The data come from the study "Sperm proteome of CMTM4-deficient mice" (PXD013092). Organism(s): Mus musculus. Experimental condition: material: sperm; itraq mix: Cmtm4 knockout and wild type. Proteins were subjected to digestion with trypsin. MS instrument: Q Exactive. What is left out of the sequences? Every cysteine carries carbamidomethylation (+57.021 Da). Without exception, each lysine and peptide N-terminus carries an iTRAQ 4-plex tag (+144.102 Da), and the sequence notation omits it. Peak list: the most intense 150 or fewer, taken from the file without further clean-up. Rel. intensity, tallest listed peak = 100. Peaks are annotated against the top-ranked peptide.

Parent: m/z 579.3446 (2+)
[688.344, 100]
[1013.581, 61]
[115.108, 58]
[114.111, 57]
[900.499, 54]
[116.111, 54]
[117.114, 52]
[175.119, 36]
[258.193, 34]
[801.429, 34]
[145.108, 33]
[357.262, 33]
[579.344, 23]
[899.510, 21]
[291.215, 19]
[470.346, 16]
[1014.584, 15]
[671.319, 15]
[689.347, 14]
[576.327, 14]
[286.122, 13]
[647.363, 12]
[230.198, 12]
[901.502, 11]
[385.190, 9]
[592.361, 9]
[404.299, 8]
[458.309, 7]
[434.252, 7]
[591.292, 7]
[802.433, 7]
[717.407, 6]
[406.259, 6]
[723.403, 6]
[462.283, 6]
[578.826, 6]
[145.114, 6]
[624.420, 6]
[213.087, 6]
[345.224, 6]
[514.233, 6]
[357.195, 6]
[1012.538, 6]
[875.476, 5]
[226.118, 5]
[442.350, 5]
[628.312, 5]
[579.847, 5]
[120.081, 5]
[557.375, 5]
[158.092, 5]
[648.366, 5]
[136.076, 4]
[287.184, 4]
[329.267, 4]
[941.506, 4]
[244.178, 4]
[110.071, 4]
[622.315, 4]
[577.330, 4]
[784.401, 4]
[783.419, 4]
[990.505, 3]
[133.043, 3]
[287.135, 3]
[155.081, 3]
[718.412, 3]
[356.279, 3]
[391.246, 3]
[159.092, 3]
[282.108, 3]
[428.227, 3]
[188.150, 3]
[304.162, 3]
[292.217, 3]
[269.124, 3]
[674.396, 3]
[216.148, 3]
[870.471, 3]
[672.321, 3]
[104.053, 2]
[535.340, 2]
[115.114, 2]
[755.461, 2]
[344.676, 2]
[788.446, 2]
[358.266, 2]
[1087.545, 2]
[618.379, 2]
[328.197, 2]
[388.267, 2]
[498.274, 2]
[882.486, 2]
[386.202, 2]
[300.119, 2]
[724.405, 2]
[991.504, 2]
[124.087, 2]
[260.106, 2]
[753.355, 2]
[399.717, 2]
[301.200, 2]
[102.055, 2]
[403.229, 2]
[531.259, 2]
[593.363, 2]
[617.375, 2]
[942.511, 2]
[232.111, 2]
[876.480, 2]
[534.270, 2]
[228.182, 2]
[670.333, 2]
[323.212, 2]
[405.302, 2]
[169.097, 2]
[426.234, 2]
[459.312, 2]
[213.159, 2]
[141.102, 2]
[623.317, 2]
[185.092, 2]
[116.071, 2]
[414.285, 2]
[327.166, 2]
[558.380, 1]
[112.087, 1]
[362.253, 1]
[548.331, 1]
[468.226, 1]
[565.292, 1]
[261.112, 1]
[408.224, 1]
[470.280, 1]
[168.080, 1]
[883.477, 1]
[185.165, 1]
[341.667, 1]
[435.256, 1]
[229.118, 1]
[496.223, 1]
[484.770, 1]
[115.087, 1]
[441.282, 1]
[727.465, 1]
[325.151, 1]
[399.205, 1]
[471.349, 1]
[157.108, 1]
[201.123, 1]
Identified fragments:
* 175.119 = y1 +R
* 304.162 = y2 +E
* 403.229 = y3 +V
* 534.270 = y4 +M
* 591.292 = y5 +G
* 688.344 = y6 +P
* 344.676 = y6++
* 801.429 = y7 +L
* 900.499 = y8 +V
* 258.193 = b1 +L
* 357.262 = b2 +V
* 470.346 = b3 +L
* 624.420 = b5 +PG
* 755.461 = b6 +M
* 157.108 = y1-H2O
* 158.092 = y1-NH3
* 287.135 = y2-NH3
* 386.202 = y3-NH3
* 670.333 = y6-H2O
* 671.319 = y6-NH3
* 783.419 = y7-H2O
* 784.401 = y7-NH3
* 882.486 = y8-H2O
* 883.477 = y8-NH3
* 230.198 = a1
* 329.267 = a2
* 442.350 = a3
* 727.465 = a6
* 579.344 = precursor++
* 155.081 = internal PG
* 185.165 = internal VL-CO
* 201.123 = internal VE-CO
* 213.159 = internal VL
* 229.118 = internal VE
* 286.122 = internal PGM
* 385.190 = internal PGMV
* 399.205 = internal LPGM
* 514.233 = internal PGMVE
* 102.055 = imm E
* 104.053 = imm M
* 112.087 = imm R-NH3
* 145.108 = whole tag
* 114.111 = tag reporter
* 115.108 = tag reporter
* 115.114 = tag reporter
* 116.111 = tag reporter
* 117.114 = tag reporter
* 358.266 = b2 iso1
* 471.349 = b3 iso1
* 579.847 = precursor++ iso1
* 672.321 = y6-NH3 iso1
* 689.347 = y6 iso1
* 802.433 = y7 iso1
* 901.502 = y8 iso1
Leading candidate: LVLPGMVER
Chance of being right: 0.70
Could also be: IVLPGMVER (0.30)
These differ only by I and L, which have the same mass.
Measured neutral mass: 1156.675 Da